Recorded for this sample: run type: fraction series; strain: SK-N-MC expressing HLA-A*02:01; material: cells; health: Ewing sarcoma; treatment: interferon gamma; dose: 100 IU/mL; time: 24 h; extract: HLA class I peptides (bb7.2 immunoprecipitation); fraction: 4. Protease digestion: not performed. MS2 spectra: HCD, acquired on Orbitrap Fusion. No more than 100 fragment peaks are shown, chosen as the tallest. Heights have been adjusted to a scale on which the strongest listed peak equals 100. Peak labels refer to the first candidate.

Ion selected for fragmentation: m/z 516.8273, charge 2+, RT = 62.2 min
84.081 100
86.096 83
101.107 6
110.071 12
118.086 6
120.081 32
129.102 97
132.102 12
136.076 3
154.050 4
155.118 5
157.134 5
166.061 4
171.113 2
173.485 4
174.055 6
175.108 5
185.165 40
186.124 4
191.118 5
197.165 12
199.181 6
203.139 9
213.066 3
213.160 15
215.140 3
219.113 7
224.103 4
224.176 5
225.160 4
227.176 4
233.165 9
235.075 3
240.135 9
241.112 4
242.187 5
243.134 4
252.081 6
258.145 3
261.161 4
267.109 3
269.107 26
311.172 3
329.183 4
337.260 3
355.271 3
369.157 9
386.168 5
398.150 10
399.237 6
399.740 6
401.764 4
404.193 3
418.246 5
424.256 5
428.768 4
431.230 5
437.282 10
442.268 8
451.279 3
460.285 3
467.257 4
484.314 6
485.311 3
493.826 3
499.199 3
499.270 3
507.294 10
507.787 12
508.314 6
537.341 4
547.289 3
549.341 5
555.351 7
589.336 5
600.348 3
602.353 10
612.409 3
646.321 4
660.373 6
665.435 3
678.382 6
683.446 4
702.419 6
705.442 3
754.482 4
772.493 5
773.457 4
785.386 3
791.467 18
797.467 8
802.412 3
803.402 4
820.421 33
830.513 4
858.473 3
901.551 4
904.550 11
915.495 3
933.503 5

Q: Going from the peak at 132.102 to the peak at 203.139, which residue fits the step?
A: The spacing of 71.037 matches alanine (A), whose residue mass is 71.037.

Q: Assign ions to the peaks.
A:
  84.081 imm K-NH3
  86.096 imm L/I
  120.081 imm F
  791.467 y7
  132.102 y1
  904.550 y8
  203.139 y2
  442.268 internal LEKA
  678.382 y6
  508.314 p-NH3++
  660.373 y6-H2O
  484.314 b4
  101.107 a1
  224.176 b2-H2O
  242.187 b2
  549.341 y5
  418.246 internal KAFA
  830.513 b7
  329.183 internal EKA
  901.551 b8
  773.457 y7-H2O
  225.160 b2-NH3
  683.446 b6
  451.279 b8++
  337.260 b3-H2O
  311.172 internal EKA-H2O
  612.409 b5
  355.271 b3
  665.435 b6-H2O

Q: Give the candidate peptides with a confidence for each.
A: KLLEKAFAI, probability 0.99

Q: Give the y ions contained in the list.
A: y1, y2, y5, y6, y7 and y8.

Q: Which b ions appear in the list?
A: b2, b3, b4, b5, b6, b7 and b8.

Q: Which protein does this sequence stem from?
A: TBC1 domain family member 24 (TBC1D24, Q9ULP9), residues 284 to 292.

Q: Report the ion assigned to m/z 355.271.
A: The peak at m/z 355.271 is assigned to b3, which represents the first 3 residues (KLL), charge 1+.